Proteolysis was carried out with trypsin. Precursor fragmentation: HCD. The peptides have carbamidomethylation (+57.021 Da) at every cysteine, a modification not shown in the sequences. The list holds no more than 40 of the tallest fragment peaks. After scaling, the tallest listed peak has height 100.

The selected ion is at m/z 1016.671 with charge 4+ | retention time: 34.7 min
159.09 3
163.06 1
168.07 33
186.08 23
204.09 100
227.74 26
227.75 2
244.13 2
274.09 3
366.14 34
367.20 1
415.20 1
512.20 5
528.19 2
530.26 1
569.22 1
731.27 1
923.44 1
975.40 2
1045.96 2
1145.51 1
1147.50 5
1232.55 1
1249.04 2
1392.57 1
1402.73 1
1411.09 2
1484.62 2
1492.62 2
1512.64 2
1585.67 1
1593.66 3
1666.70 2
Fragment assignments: 367.20 is y3, 530.26 is y4, 975.40 is y8, 1145.51 is y10, 1232.55 is y11, 1392.57 is y12, 415.20 is b3, 168.07 is oxonium HexNAc-2H2O, 186.08 is oxonium HexNAc-H2O, 204.09 is oxonium HexNAc, 366.14 is oxonium HexHexNAc, 512.20 is oxonium HexHexNAcFuc, 528.19 is oxonium Hex2HexNAc, 1045.96 is Y0²⁺, 1147.50 is Y1²⁺, 1249.04 is Y2²⁺, 1411.09 is Y4²⁺, 159.09 is imm W
Top hit: LDWLGN[Glycan:HexNAc5Hex5Fuc1]CSGLNDESYGYK as its M+1 isotope - 90%
Modified residues: an N-glycan of composition HexNAc5Hex5Fuc1 on N6; Calculated monoisotopic mass: 4061.6240 Da; Cleavages seen: 7 of 17; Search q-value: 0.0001; Observed mass: 4062.655 Da (M+1 peak); Stretches of unproven order: L1-W3, L4-N6, G9-L10, N11-S14, G16-K18